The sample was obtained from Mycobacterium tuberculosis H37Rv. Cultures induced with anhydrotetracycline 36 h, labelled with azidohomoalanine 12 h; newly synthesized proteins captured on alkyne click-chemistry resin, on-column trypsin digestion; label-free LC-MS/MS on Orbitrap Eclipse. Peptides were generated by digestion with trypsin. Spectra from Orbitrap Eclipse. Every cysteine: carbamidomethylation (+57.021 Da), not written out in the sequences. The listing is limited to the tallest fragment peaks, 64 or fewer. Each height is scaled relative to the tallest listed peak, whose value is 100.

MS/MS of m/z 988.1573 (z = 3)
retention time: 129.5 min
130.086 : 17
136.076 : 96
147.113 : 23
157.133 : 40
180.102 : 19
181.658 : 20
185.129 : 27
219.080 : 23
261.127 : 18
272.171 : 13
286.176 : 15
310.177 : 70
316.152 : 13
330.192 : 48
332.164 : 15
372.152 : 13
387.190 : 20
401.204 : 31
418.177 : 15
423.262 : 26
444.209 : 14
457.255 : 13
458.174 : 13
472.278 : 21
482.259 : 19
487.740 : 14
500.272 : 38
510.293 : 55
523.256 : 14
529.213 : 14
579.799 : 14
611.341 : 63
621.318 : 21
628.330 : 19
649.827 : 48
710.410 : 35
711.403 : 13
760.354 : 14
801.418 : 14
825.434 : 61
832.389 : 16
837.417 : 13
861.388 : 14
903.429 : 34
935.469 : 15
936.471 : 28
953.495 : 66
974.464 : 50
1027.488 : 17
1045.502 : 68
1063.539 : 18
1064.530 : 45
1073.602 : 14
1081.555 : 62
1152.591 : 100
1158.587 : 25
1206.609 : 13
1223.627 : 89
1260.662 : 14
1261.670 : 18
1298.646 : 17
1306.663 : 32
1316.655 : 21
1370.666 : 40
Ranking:
- ALTDVQGM[Oxidation]AAALTGYLM[Oxidation]AAQQDVTSLYK | firm
PTMs: oxidation on M8 and oxidation on M17; Precursor mass error: +1.3 ppm; Intensity explained: 79%; Bonds covered: 23 of 27; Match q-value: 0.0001; Protein match: Broad-specificity linear acyl-CoA dehydrogenase FadE5 (fadE5, O53666); Precursor neutral mass: 2961.450 Da; Order taken from the database: A1-L2, G7-M8, T13-G14, Y15-L16
Matched peaks:
130.086,y1-17
136.076,imm. Y
147.113,y1
157.133,a2
185.129,b2
219.080,internal M[Oxidation]A
261.127,internal LM[Oxidation]
286.176,b3
310.177,y2
316.152,internal TDV
332.164,internal LM[Oxidation]A
372.152,internal QQD
401.204,b4
418.177,internal M[Oxidation]AAQ
423.262,y3
444.209,internal TDVQ
472.278,a5
482.259,b5-18
500.272,b5
510.293,y4
611.341,y5
628.330,b6
710.410,y6
825.434,y7
832.389,b8
903.429,b9
936.471,y8-17
953.495,y8
974.464,b10
1027.488,b11-18
1045.502,b11
1063.539,y9-18
1064.530,y9-17
1081.555,y9
1152.591,y10
1158.587,b12
1206.609,y11-17
1223.627,y11
1298.646,b14-18
1306.663,y12-64
1316.655,b14
1370.666,y12